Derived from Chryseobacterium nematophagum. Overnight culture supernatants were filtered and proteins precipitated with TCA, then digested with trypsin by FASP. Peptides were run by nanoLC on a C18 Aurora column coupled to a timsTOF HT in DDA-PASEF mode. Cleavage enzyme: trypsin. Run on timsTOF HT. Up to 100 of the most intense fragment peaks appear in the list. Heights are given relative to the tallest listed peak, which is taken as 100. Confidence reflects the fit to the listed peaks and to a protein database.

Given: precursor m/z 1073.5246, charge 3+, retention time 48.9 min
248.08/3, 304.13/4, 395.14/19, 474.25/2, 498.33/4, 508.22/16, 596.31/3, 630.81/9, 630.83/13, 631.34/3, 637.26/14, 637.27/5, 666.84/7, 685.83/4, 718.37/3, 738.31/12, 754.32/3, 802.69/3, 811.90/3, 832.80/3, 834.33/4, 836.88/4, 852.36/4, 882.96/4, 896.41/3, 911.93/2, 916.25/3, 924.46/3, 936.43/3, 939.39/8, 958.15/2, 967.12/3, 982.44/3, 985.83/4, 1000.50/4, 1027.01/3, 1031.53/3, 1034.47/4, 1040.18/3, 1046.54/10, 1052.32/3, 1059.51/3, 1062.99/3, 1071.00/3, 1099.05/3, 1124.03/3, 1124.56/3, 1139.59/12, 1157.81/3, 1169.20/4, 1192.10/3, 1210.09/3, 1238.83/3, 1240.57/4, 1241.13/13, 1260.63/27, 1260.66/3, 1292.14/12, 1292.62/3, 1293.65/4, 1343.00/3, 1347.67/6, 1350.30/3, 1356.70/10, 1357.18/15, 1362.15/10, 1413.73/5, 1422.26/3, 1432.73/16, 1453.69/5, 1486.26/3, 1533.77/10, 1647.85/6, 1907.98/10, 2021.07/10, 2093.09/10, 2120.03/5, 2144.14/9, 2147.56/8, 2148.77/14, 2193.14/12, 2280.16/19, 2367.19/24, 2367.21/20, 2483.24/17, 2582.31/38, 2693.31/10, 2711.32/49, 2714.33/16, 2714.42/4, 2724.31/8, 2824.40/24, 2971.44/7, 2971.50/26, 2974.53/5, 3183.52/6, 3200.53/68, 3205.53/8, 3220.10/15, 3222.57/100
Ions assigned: b3 (395.14) | b4 (508.22) | y11^2 (630.83) | b5 (637.26) | y6-NH3 (718.37) | b6 (738.31) | b7-H2O (834.33) | b7 (852.36) | b8 (939.39) | y19^2 (1046.54) | y23^2 (1241.13) | y11 (1260.63) | y25-NH3^2 (1347.67) | y13 (1432.73) | y27^2 (1486.26) | y14 (1533.77) | y17 (1907.98) | y18 (2021.07) | y20 (2193.14) | y21 (2280.16) | y22 (2367.19) | y24 (2582.31) | y25-H2O (2693.31) | y25 (2711.32) | y26 (2824.40) | y27 (2971.50)
Best match: SC(+57.02)FIETNSSTALFNLTTAPVNSQNNMTKK
Chance of being right: 99%
Molecular formula: C136H220N38O48S2
Precursor error: +4.2 ppm
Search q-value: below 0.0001
Protein match: Gliding motility-associated C-terminal domain-containing protein (D1632_03320, A0A3M7LHI1)
Organism: Chryseobacterium nematophagum
Order not shown by the fragments: S1-C2, F13-L15, T17-A18, P19-K29